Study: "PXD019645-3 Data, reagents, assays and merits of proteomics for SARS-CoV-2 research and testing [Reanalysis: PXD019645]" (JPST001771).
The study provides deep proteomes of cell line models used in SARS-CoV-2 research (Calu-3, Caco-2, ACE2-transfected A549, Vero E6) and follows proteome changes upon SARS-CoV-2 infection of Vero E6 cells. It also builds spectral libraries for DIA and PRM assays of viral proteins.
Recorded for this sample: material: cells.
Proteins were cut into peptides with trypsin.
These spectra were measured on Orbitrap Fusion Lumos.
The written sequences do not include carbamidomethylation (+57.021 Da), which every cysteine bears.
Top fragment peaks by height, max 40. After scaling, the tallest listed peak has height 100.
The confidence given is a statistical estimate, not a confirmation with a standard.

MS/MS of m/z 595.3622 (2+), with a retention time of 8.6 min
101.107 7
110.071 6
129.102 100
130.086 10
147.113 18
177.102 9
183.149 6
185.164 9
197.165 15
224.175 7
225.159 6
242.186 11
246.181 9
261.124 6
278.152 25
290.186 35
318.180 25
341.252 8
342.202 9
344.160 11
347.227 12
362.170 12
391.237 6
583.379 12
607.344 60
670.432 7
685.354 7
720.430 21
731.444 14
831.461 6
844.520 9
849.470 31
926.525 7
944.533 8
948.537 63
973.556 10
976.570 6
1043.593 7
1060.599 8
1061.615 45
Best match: KLVELPYTVK
Probability correct: 99%
Chemical formula: C57H96N12O15
Precursor error: -1.6 ppm
Share of listed intensity explained: 70%
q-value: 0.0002
Residues whose order the peaks leave open: P6-Y7
Peak labels: 101.107 -> a1, 129.102 -> y1-H2O, 130.086 -> y1-NH3, 147.113 -> y1, 224.175 -> b2-H2O, 225.159 -> b2-NH3, 242.186 -> b2, 246.181 -> y2, 261.124 -> internal PY, 341.252 -> b3, 342.202 -> internal LVE, 344.160 -> internal PYT-H2O, 347.227 -> y3, 362.170 -> internal PYT, 583.379 -> b5, 607.344 -> y5, 720.430 -> y6, 831.461 -> y7-H2O, 849.470 -> y7, 926.525 -> b8-H2O, 944.533 -> b8, 948.537 -> y8, 1061.615 -> y9